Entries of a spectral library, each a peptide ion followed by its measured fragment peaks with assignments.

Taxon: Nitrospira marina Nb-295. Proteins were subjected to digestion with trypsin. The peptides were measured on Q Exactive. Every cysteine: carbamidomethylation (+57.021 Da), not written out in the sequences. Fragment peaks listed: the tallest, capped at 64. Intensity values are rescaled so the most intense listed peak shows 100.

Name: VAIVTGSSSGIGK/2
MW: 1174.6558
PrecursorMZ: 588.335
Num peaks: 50
157.097 2
157.133 31 internal-AI-CO
162.043 1
171.112 2 b2
171.149 25
173.128 2 internal-VT-CO
175.118 6
185.128 100 internal-AI
199.143 9
201.123 7 internal-VT
204.133 16 y2
239.175 16
258.144 1 internal-VTG
270.179 3
284.196 51 b3
286.174 2
288.202 2
300.189 2 y3-NH3
317.217 5 y3
327.166 2
331.219 3
353.218 2
355.269 7
367.234 2
374.239 10 y4
385.243 3 internal-AIVT
399.186 2
441.173 2
459.181 2
461.270 7 y5
471.226 2
489.229 2
548.302 10 y6
554.256 2
562.279 3
567.200 2
572.264 7
579.254 8
590.282 3
635.334 10 y7
692.354 45 y8
746.336 3
775.388 6 y9-H2O
793.401 88 y9
819.435 3
874.458 6 y10-H2O
892.470 50 y10
946.409 6
991.538 22
1062.577 9
Reliability: high, 99%

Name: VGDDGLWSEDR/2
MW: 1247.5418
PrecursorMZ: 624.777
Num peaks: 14
157.097 14 b2
175.119 51 y1
272.128 13 b3
274.187 25
290.149 14 y2
412.182 14
490.226 26
575.317 20
674.285 100 y5-H2O
675.298 26
692.304 52 y5
862.410 25 y7
1149.483 20 y10
1163.362 18
Reliability: high, 99%

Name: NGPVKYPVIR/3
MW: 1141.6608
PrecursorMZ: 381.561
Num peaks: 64
155.081 14 internal-GP
156.113 5
158.092 8 y1-NH3
169.133 31 internal-PV-CO
172.071 8 b2
175.119 52 y1
191.118 5
197.129 17 internal-PV
207.075 10
209.103 21
210.087 6
213.087 9
224.102 8
225.097 7
228.171 7 internal-VK
233.165 11
235.071 8
237.123 7
242.665 21 y4(2+)
245.076 6
245.125 5
250.118 8
252.097 11 b3-NH3
253.093 6
262.150 5
271.176 13 y2-NH3
288.202 65 y2
294.181 17
306.117 9
321.123 5
323.171 7
324.130 57
334.140 6
338.181 21
351.165 7 b4-NH3
365.218 13
372.167 10
387.271 52 y3
392.230 6
394.171 15
409.219 14
418.241 28
420.224 13
437.213 33
462.239 7
467.297 8 y4-NH3
476.247 7
480.259 8
484.324 100 y4
485.251 18
488.289 5 internal-PVKY
494.262 5
499.297 10
500.299 16
531.323 5
551.247 7
552.239 9
575.340 5
609.291 16
625.300 8
642.324 7 b6-NH3
647.384 49 y5
775.480 23 y6
874.547 7 y7
Reliability: high, 99%